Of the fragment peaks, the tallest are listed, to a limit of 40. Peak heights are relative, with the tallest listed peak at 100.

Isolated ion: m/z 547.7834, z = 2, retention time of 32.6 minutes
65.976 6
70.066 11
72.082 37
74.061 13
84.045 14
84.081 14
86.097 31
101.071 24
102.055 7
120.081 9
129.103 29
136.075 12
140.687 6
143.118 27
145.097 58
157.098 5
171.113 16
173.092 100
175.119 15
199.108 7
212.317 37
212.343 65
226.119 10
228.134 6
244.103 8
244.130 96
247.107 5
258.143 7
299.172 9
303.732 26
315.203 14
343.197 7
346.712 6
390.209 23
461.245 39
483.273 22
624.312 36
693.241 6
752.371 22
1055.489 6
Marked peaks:
* 175.119 = y1
* 390.209 = y4
* 461.245 = y5
* 624.312 = y6
* 752.371 = y7
* 173.092 = b2
* 244.130 = b3
* 343.197 = b4
* 226.119 = b3-H2O
* 74.061 = a1
* 145.097 = a2
* 315.203 = a4
* 143.118 = internal AV-CO
* 171.113 = internal AV
* 228.134 = internal VQ
* 299.172 = internal AVQ
* 72.082 = V immonium
* 84.045 = Q-NH3 immonium
* 101.071 = Q immonium
* 136.075 = Y immonium
Proposed sequence: TAAVQYAGTGR
ID confidence: confident, 99%
Precursor error: +0.6 ppm; Share of listed intensity explained: 65%; Backbone bonds with an ion: 7 of 10; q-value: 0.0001; Protein: Small ribosomal subunit protein uS9 (rpsI, A0A3F3HGJ4); Position in protein: 2-12; Measured neutral mass: 1093.552 Da; Order not fixed by the main ion series: T1-A2, G8-G10

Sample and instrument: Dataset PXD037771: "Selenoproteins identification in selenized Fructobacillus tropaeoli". The sample was sourced from Fructobacillus tropaeoli. Cell-free extract separated by SEC (Superdex 200) with ICP-MS detection of Se; main peak collected, reduced (DTT), alkylated (iodoacetamide), trypsin digested on filter; nanoLC C18 90 min gradient, Q Exactive HF MS/MS. Enzyme: trypsin. Fragmentation: HCD; instrument: Q Exactive HF.